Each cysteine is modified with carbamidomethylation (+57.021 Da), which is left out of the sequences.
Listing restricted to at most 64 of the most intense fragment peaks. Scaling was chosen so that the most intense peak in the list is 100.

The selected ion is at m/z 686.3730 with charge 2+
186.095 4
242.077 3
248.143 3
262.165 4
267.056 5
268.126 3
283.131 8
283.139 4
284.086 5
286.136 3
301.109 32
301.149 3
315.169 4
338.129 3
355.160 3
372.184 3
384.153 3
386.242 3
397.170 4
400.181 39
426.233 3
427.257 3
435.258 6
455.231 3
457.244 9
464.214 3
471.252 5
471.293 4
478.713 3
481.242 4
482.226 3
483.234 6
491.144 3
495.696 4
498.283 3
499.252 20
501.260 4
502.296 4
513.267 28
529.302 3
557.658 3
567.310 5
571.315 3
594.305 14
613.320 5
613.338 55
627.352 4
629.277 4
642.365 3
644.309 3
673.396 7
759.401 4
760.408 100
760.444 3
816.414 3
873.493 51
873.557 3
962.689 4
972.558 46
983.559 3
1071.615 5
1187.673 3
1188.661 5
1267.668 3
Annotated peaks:
- int(ANP), 283.139
- b3-NH3+, 284.086
- int(ADV), 286.136
- b3+, 301.109
- a4+, 372.184
- b4+, 400.181
- y4+, 457.244
- a5+, 471.252
- b5-H2O+, 481.242
- b5-NH3+, 482.226
- b5+, 499.252
- y6+, 613.338
- b7+, 759.401
- y7+, 760.408
- y8+, 873.493
- y9+, 972.558
- y10+, 1071.615
Possible identities:
1) NADVVLFVGANPR, 99%
Modified residues: none
Share of listed intensity explained: 65%
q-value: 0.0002
Species: Caulobacter vibrioides
Order not shown by the fragments: N1-D3, V8-G9, A10-R13

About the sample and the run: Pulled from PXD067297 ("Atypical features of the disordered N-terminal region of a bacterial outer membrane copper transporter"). The sample was obtained from Caulobacter vibrioides NA1000. The sample: strain: NA1000; medium: PYE. The proteins were cleaved with trypsin. For these measurements the instrument was timsTOF Pro.